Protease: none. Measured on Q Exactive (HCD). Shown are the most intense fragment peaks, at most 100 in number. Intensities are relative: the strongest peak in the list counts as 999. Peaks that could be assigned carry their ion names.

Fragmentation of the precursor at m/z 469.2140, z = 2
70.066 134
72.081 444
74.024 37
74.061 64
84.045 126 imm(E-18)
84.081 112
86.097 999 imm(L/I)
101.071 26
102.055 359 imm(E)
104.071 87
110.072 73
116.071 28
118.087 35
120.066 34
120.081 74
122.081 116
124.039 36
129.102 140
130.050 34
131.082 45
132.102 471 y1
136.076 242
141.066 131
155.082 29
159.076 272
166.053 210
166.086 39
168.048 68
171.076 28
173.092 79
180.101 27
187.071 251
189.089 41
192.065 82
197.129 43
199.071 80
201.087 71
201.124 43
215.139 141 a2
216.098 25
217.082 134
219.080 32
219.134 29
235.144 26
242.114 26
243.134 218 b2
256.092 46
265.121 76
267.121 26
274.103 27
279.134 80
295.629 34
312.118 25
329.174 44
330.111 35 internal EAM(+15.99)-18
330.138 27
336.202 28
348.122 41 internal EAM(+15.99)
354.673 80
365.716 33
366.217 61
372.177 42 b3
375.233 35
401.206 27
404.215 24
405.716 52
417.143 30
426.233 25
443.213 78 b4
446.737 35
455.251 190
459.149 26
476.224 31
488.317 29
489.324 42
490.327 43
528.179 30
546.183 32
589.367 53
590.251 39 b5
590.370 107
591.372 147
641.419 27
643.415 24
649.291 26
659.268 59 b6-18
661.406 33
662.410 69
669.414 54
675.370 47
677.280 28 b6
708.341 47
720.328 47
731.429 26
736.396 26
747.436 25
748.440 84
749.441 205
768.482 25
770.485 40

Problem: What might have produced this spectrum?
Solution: LEEAM(+15.99)SEL (99%)